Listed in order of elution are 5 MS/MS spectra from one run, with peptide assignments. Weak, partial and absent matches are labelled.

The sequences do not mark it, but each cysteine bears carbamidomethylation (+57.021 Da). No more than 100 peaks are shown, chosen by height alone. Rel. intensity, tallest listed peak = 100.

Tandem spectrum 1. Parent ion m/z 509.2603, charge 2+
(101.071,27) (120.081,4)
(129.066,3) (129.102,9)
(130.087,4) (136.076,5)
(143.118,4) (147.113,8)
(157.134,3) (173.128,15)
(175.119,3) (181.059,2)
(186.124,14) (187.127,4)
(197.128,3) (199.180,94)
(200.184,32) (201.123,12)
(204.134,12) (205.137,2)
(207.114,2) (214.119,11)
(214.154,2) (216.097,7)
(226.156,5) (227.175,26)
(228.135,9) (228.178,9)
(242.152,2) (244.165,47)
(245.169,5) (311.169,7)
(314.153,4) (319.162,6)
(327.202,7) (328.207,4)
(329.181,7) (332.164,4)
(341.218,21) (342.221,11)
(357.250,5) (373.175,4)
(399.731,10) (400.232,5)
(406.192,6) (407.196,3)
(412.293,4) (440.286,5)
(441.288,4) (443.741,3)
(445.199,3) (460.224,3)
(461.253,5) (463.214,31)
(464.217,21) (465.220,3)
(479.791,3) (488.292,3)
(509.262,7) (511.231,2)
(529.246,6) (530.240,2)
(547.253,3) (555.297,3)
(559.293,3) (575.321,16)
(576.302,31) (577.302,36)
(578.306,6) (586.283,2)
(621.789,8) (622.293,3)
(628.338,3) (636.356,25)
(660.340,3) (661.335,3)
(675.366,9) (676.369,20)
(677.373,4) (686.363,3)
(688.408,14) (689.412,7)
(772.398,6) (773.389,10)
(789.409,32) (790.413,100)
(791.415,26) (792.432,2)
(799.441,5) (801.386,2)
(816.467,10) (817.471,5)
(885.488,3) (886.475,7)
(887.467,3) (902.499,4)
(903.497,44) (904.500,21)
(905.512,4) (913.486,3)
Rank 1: MISRYYGK (80%)
Ions assigned: y1-H2O (129.102), y1-NH3 (130.087), imm Y (136.076), y1 (147.113), y2-H2O (186.124), y2-H2O iso1 (187.127), y2 (204.134), y2 iso1 (205.137), b3-H2O (314.153), b3 (332.164), y7²⁺ (443.741), p²⁺ (509.262), y5 (686.363), y6 (773.389), y7 (886.475)
Likely interfering peptide: IINVLGSDGK/2 at m/z 508.29, with b2 (227.175), y3 (319.162), b3 (341.218), y4 (406.192), b4 (440.286), y5 (463.214), y6 (576.302), y7 (675.366), y8 (789.409), y9 (902.499)

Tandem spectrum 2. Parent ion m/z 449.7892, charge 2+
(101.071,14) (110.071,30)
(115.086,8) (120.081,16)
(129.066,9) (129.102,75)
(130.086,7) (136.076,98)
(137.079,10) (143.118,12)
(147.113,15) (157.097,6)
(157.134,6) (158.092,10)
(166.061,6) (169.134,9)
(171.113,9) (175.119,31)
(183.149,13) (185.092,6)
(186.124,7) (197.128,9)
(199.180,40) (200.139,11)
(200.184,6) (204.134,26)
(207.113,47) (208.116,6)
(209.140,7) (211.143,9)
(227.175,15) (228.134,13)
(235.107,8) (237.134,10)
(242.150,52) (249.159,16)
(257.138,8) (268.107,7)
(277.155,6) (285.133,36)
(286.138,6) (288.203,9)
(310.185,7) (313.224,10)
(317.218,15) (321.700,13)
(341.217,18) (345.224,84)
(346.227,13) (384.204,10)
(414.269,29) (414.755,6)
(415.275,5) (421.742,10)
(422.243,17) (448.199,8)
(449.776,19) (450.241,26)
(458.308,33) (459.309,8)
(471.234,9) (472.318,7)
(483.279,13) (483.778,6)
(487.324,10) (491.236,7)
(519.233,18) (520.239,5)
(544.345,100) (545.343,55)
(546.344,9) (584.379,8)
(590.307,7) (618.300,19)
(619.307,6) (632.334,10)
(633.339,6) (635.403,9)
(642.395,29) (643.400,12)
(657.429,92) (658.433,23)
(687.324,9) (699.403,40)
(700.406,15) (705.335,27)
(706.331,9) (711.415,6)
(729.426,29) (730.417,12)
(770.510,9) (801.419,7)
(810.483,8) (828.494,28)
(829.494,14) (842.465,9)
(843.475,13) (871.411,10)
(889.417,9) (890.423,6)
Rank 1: none found
Some peaks fit a peptide that may have been co-isolated: AYFHVSPSIGIR/3 at m/z 449.58, with y1 (175.119), b2 (235.107), y2 (288.203), y3 (345.224), y4 (458.308), b4 (519.233), y5 (545.343), b5 (618.300), y6 (642.395), b6 (705.335), y7 (729.426), y8 (828.494), b8 (889.417)

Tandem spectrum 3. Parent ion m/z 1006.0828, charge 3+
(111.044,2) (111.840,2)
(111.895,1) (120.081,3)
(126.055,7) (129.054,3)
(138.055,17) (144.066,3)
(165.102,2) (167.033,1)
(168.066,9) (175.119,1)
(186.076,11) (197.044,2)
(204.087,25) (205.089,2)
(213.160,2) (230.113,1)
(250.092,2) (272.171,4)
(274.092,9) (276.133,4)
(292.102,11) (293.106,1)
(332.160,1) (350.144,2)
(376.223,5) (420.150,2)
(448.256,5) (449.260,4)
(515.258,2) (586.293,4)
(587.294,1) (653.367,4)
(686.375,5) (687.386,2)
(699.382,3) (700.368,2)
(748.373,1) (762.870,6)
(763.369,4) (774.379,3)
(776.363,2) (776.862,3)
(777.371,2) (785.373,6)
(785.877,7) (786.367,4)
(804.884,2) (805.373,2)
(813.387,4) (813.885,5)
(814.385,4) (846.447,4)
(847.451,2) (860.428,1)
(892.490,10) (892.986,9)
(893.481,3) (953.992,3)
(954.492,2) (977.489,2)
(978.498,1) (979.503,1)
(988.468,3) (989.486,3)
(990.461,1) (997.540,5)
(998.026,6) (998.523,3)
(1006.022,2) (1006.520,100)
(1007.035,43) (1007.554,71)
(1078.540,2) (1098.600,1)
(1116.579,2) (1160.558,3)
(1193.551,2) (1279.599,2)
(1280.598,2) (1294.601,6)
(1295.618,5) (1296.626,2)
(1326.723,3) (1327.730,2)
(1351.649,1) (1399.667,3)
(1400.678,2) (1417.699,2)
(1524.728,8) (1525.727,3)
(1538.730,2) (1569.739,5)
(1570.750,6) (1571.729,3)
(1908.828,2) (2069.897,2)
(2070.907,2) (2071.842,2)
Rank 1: no peptide assigned

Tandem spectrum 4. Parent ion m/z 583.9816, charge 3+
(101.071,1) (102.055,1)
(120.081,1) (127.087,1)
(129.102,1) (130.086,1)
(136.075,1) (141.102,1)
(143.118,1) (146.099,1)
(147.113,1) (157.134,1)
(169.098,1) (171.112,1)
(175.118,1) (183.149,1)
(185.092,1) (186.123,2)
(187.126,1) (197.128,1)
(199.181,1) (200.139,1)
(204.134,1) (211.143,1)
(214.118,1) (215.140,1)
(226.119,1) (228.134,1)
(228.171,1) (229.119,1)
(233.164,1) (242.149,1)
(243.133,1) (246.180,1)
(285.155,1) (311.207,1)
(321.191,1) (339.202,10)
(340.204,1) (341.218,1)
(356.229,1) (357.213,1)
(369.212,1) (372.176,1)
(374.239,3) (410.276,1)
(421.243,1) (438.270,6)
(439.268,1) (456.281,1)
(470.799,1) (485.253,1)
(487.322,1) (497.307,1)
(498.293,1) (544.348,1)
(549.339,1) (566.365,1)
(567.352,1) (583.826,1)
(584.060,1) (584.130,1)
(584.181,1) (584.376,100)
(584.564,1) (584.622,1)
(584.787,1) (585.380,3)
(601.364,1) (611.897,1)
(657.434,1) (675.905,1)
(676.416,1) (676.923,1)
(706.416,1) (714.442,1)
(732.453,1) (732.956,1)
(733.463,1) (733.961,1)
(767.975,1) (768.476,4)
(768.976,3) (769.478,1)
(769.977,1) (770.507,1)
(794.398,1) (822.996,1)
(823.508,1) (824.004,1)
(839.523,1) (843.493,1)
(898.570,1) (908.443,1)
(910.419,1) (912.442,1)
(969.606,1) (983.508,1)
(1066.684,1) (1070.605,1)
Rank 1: unidentified

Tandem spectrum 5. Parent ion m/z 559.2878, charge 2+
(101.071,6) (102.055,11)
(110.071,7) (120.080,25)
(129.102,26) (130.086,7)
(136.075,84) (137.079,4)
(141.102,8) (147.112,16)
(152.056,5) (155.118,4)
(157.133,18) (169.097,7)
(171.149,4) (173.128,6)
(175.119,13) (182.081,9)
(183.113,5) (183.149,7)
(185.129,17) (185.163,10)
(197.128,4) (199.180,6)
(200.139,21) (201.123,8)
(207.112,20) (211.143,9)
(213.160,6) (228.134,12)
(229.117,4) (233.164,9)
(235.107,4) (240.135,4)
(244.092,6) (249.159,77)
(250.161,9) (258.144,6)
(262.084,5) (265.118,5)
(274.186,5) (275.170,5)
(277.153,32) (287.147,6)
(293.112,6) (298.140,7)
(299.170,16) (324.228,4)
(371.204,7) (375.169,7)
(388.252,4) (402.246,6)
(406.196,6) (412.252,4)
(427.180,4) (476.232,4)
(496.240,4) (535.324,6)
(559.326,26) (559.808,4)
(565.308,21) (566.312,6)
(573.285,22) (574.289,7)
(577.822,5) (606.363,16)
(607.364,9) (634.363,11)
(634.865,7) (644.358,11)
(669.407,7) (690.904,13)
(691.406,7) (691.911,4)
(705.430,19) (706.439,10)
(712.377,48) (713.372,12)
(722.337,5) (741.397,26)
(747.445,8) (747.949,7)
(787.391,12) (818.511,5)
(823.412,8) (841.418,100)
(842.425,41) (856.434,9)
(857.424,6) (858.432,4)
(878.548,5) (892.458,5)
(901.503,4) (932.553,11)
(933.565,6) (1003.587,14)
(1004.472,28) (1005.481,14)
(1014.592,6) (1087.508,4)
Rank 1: LYEFYQVR (98%)
Ions assigned: imm Q (101.071), imm E (102.055), imm F (120.080), imm Y (136.075), imm Y iso1 (137.079), y1 (175.119), QV-CO internal (200.139), QV internal (228.134), a2 (249.159), a2 iso1 (250.161), YE-CO internal (265.118), y2 (274.186), b2 (277.153), YE internal (293.112), y3 (402.246), b3 (406.196), y4 (565.308), y4 iso1 (566.312), y5 (712.377), y6-H2O (823.412), y6 (841.418), y6 iso1 (842.425), y7 (1004.472), y7 iso1 (1005.481)
Likely interfering peptide: IANLVAFLQK/2 at m/z 558.84, with y1 (147.112), b2 (185.129), y2 (275.170), b3 (299.170), y3 (388.252), b4 (412.252), y4 (535.324), y5 (606.363), y6 (705.430), y7 (818.511), y8 (932.553), y9 (1003.587)

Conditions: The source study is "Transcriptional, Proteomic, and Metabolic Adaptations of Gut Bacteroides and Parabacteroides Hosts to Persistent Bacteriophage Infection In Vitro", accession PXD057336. The proteins had been digested by trypsin. Measured on Orbitrap Exploris 480 (HCD).